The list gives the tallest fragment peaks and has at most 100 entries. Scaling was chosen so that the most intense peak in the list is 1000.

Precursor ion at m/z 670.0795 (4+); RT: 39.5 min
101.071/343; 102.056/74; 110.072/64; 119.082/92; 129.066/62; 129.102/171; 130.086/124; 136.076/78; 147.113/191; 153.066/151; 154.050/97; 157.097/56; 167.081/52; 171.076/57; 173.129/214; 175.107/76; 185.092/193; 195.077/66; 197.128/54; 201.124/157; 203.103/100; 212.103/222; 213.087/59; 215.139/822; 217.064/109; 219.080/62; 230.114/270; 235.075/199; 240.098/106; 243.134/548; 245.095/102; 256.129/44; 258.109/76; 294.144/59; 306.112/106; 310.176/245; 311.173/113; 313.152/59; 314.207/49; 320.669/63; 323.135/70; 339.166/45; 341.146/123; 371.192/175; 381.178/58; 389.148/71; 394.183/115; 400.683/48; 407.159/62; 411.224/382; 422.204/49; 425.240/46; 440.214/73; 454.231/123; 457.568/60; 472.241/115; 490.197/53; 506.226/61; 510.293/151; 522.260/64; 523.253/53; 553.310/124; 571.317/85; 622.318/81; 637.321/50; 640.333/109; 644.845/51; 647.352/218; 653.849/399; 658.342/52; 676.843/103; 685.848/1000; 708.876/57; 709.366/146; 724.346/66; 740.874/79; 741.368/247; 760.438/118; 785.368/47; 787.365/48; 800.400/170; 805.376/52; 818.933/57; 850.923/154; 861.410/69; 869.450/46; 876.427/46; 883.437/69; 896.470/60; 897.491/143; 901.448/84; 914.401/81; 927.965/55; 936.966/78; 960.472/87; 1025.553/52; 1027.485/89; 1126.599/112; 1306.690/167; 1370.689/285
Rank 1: LEQTVSM[Oxidation]ATTTQPM[Oxidation]TQHLHVTYK (prob. 99%)
Molecular formula: C114H185N31O39S2 | Monoisotopic mass: 2676.2887 Da | Error: +0.1 ppm | Share of listed intensity explained: 75% | Backbone bonds with an ion: 19 of 22 | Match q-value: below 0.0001 | Neutral mass: 2676.289 Da | Stretches of unproven order: L1-E2, V5-S6, T11-Q12
Fragment annotation: 685.848: y11^2, 215.139: a2, 243.134: b2, 653.849: y11-64^2, 411.224: y3, 101.071: imm Q, 1370.689: y11, 230.114: int. QT, 741.368: y12-17^2, 310.176: y2, 212.103: int. QT-18, 647.352: y5, 173.129: int. TV-28, 235.075: int. SM[Oxidation], 185.092: int. TT-18, 147.113: y1, 371.192: b3, 129.102: y1-18, 800.400: y13^2, 1306.690: y11-64, 201.124: int. TV, 850.923: y14^2, 510.293: y4, 897.491: y7, 130.086: y1-17, 454.231: b4-18, 760.438: y6, 472.241: b4, 1126.599: y9, 217.064: int. SM[Oxidation]-18, 640.333: b6-18, 240.098: int. EQ-18, 306.112: int. SM[Oxidation]A, 676.843: y11-18^2, 245.095: int. PM[Oxidation], 203.103: int. TT, 901.448: y15^2, 740.874: y12-18^2, 136.076: imm Y, 936.966: y16^2, 175.107: int. TT-28, 258.109: int. EQ, 102.056: imm E, 724.346: int. PM[Oxidation]TQHL, 110.072: imm H, 219.080: int. M[Oxidation]A, 407.159: int. SM[Oxidation]AT, 457.568: y11^3, 927.965: y16-18^2, 805.376: b7, 1025.553: y8, 658.342: b6, 637.321: y10^2, 787.365: b7-18, 869.450: y15-64^2

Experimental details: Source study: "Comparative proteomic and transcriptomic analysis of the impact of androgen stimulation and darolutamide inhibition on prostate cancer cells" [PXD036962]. The material is from Homo sapiens. Recorded for this sample: strain: VCaP; material: prostate cancer cell line. For digestion, trypsin was used. Spectra were acquired by HCD fragmentation; the instrument was Q Exactive Plus.